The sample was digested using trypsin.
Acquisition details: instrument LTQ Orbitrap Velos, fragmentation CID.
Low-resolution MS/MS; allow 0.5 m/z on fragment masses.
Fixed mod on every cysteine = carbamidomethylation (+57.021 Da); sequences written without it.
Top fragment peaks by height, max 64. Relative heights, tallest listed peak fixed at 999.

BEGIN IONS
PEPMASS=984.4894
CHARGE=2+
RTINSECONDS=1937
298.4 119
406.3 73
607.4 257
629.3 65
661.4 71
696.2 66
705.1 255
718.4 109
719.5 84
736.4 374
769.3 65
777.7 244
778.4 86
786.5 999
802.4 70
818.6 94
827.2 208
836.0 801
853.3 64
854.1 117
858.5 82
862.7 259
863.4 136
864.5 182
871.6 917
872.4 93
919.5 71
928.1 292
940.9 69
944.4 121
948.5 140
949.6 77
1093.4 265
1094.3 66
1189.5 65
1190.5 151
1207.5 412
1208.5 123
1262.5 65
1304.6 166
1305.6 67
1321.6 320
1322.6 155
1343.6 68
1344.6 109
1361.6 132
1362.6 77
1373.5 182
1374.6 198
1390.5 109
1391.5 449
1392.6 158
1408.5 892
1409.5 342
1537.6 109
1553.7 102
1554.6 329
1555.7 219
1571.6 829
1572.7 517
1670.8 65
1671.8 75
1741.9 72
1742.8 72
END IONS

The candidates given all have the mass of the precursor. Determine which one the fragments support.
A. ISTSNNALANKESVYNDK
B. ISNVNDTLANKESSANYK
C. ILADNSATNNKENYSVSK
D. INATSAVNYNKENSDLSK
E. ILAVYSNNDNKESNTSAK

(E)
Counting the matched b and y ions gives 3 for A, 4 for B, 10 for C, 2 for D and 19 for E.

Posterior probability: 99%
Fragment assignments:
298.4  b3
406.3  y4
607.4  y6
629.3  b6-H2O
661.4  y12++
705.1  y13++
718.4  y7-H2O
736.4  y7
786.5  y14++
827.2  y15-H2O++
836.0  y15++
858.5  b8-NH3
864.5  y8
871.6  y16++
928.1  y17++
1093.4  y10
1094.3  y10 M+1
1189.5  y11-H2O
1190.5  y11-NH3
1207.5  y11
1208.5  y11 M+1
1304.6  y12-NH3
1305.6  y12-NH3 M+1
1321.6  y12
1322.6  y12 M+1
1343.6  b12-H2O
1344.6  b12-NH3
1361.6  b12
1362.6  b12 M+1
1390.5  y13-H2O
1408.5  y13
1409.5  y13 M+1
1553.7  y14-H2O
1571.6  y14
1572.7  y14 M+1
1670.8  y15
1671.8  y15 M+1
1741.9  y16
1742.8  y16 M+1